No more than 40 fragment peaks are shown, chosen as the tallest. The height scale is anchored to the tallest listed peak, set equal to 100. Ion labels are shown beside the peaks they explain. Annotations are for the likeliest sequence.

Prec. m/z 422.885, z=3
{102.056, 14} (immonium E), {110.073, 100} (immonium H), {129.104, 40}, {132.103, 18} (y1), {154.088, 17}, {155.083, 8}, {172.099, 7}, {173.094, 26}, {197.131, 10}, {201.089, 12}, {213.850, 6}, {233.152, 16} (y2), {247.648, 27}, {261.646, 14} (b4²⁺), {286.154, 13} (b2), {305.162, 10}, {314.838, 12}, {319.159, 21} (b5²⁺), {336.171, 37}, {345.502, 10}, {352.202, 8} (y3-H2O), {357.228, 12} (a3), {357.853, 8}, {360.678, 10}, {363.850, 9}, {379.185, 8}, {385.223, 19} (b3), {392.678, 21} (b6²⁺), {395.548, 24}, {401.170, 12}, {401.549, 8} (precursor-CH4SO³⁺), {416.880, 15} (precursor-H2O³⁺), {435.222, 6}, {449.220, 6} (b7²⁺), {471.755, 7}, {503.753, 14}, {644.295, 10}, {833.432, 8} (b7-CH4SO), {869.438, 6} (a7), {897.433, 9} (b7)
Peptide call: REVHDM[Oxidation]LHTL
Est. probability: 99%
Other possibilities: none close
Modified residues: oxidation on M6; Calculated monoisotopic mass: 1265.6187 Da; Share of listed intensity explained: 48%; Cleavages seen: 8 of 9; Neutral mass: 1265.633 Da; Order not shown by the fragments: R1-E2

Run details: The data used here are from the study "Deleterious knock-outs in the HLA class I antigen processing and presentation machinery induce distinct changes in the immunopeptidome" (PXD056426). The biological source of the sample is Homo sapiens. Conditions of this sample: strain: HAP1; material: cultured cells; extract: HLA class I immunopeptides (W6/32 immunoprecipitation). Was there a digestion step? No, the peptides were measured without protease treatment. Data were collected with HCD fragmentation on Q Exactive HF.